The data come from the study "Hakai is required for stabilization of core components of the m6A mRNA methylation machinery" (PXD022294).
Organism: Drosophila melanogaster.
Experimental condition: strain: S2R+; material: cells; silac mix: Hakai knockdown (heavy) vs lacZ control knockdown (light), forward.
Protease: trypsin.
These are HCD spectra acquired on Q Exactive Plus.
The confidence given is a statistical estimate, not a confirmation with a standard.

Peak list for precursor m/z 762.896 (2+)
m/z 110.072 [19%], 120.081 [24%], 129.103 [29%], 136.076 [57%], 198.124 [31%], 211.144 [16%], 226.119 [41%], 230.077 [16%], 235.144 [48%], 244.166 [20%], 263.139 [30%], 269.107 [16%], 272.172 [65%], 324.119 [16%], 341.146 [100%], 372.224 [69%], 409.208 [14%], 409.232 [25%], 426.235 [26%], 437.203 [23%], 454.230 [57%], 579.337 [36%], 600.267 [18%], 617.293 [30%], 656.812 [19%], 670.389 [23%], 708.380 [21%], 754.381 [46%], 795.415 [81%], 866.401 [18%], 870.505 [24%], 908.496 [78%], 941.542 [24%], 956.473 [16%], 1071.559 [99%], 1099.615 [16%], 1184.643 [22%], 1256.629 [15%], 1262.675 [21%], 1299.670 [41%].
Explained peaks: y2 +PR 272.17 | y3 +H 409.23 | y5 +GL 579.34 | y6 +E 708.38 | y7 +S 795.42 | y8 +L 908.50 | y9 +Y 1071.56 | y10 +I 1184.64 | y11 +D 1299.67 | b2 +(+26)-QA 226.12 | b3 +D 341.15 | b4 +I 454.23 | b5 +Y 617.29 | b3-NH3 324.12 | b4-NH3 437.20 | b5-NH3 600.27 | a2 198.12 | a4 426.24 | p-NH3++ 754.38 | imm. H 110.07 | imm. Y 136.08
Peptide call: (+26)-QADIYLSEGLHPR
Assignment confidence: highly likely, 85%
Alternative assignments: none found
Mods: an acetaldehyde adduct on the N-terminus
Theoretical neutral mass: 1523.7732 Da
Backbone bonds with an ion: 9 of 12
Protein match: Chaperonin containing TCP1 subunit 6 (CCT6, Q9VXQ5)
Position in protein: 105-117
Taxon: Drosophila melanogaster
Order taken from the database: Q1-A2, G9-L10, P12-R13